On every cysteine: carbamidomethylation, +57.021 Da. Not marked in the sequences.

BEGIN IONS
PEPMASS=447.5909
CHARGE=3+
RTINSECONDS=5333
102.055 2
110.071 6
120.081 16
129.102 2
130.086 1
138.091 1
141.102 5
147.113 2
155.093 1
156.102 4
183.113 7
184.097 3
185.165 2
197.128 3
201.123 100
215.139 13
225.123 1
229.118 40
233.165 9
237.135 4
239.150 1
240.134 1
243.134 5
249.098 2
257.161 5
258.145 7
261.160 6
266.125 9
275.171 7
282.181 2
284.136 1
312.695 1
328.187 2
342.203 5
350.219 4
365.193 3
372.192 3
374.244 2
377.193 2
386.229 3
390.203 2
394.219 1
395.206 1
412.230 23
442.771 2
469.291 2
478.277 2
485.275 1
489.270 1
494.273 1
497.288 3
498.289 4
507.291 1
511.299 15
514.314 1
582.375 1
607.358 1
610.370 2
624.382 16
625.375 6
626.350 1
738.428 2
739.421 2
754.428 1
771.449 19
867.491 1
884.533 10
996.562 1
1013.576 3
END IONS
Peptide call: DLVELFLVHQK (0.99)
PTMs: none | Elemental formula: C63H101N15O17 | Explained intensity: 87% | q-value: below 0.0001 | Source protein: Cytochrome C oxidase subunit IIa, putative (TGME49_226590, S8EUP1) | Organism: Toxoplasma gondii | Measured neutral mass: 1339.751 Da
Annotation: imm E at 102.055 | imm H at 110.071 | imm F at 120.081 | y1-H2O+ at 129.102 | y1-NH3+ at 130.086 | y2++ at 138.091 | y1+ at 147.113 | a2+ at 201.123 | int(EL-CO) at 215.139 | int(EL-H2O) at 225.123 | b2+ at 229.118 | int(LF-CO) at 233.165 | int(VH) at 237.135 | int(EL) at 243.134 | y2-H2O+ at 257.161 | y2-NH3+ at 258.145 | int(LF) at 261.160 | int(HQ) at 266.125 | y2+ at 275.171 | y5++ at 312.695 | b3+ at 328.187 | int(LVE) at 342.203 | int(LVH) at 350.219 | int(VHQ) at 365.193 | int(ELF-H2O) at 372.192 | int(LFL) at 374.244 | y6++ at 386.229 | int(ELF) at 390.203 | y3-H2O+ at 394.219 | y3-NH3+ at 395.206 | y3+ at 412.230 | y7++ at 442.771 | int(LVHQ) at 478.277 | int(VELF) at 489.270 | y4-NH3+ at 494.273 | int(FLVH) at 497.288 | y8-H2O++ at 498.289 | y8++ at 507.291 | y4+ at 511.299 | y5-NH3+ at 607.358 | y5+ at 624.382 | y6-NH3+ at 754.428 | y6+ at 771.449 | y7+ at 884.533 | y8+ at 1013.576

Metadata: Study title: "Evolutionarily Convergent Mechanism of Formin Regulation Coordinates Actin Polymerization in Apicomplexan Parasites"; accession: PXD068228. The biological material was derived from Toxoplasma gondii ME49. Recorded for this sample: strain: ME49; extract: in-gel tryptic digest. Protein digestion was performed with trypsin. The mass spectrometer used for acquisition was Orbitrap Eclipse.